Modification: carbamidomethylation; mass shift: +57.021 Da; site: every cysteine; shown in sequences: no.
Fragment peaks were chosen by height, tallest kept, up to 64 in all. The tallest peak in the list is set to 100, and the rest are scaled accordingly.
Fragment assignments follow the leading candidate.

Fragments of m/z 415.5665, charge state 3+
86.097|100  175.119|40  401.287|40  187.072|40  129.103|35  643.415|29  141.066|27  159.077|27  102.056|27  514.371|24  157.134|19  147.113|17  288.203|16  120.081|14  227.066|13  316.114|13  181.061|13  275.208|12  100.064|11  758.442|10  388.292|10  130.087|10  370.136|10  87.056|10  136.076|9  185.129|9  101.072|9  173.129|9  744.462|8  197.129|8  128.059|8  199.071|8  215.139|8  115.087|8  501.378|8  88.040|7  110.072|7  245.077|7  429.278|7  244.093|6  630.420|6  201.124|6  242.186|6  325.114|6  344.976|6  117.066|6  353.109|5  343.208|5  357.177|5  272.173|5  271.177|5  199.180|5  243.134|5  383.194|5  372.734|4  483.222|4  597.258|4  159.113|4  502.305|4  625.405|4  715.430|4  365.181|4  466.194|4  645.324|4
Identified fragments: 86.10 [imm(L/I)]; 87.06 [imm(N)]; 88.04 [imm(D)]; 101.07 [a1]; 102.06 [imm(E)]; 129.10 [y1-H2O]; 130.09 [y1-NH3]; 147.11 [y1]; 227.07 [b2-NH3]; 244.09 [b2]; 275.21 [y2]; 357.18 [int. LNE]; 370.14 [b4-H2O]; 372.73 [y6^2]; 388.29 [y3]; 429.28 [y7^2]; 483.22 [b5-H2O]; 501.38 [y4]; 597.26 [b6-H2O]; 630.42 [y5]; 744.46 [y6]
First choice: QDGSLNELIKK (very high, 99%)
Modifications: none | Elemental formula: C53H93N15O19 | Precursor error: +0.4 ppm | Share of listed intensity explained: 39% | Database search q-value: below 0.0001 | Protein match: Amino acid ABC transporter substrate-binding protein, PAAT family (Pden_3705, A1B8C8) | Protein positions: 220-230 | Protein's organism: Paracoccus denitrificans

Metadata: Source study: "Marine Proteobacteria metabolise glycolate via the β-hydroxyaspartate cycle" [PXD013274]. Biological source: Paracoccus denitrificans PD1222. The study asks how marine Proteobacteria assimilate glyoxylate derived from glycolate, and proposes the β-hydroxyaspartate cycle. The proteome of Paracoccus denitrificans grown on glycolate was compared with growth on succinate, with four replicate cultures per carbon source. The proteins had been digested by trypsin. What were the spectra measured on? Q Exactive.